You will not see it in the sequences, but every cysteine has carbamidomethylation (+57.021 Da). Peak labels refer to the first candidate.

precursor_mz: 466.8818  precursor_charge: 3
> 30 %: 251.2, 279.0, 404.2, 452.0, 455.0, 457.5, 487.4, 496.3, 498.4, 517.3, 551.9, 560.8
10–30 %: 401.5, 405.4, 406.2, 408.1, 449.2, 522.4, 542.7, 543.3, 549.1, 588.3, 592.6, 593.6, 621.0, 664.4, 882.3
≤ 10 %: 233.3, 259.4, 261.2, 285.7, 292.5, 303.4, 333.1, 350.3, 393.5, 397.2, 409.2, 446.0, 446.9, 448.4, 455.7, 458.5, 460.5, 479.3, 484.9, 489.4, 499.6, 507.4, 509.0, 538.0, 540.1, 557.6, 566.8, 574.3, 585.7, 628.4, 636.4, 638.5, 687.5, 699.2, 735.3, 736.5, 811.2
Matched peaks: y3 +TQR (404.2); y4 +L (517.3); y5 +A (588.3); y6 +M[Oxidation] (735.3); y9++ +AGQ (496.3); y10++ +E (560.8); b2 +DY (279.0); b3 +E (408.1); b7 (811.2); b7++ (406.2); b8 +A (882.3); b9++ +L (498.4); b10++ +T (549.1); b7-H2O++ (397.2); a2 (251.2); b3 isotope (409.2)
Top candidate: DYEAGQM[Oxidation]ALTQR, probability 0.99
PTMs: oxidation on M7
Formula: C57H91N17O22S
Calculated monoisotopic mass: 1397.6245 Da
Precursor error: -0.7 ppm
Intensity explained: 44%
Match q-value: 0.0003
Observed mass: 1397.624 Da
Order not fixed by the main ion series: D1-Y2, A4-Q6, Q11-R12

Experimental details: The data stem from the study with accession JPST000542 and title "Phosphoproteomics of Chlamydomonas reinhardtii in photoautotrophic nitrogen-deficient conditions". Sample details: organism: Chlamydomonas reinhardtii; material: cells; genotype: tar1-1 mutant; medium: photoautotrophic, nitrogen-deficient, air with 5% CO2. For digestion, trypsin was used. The data come from LTQ Orbitrap. MS2 resolution: low (0.5 m/z tolerance).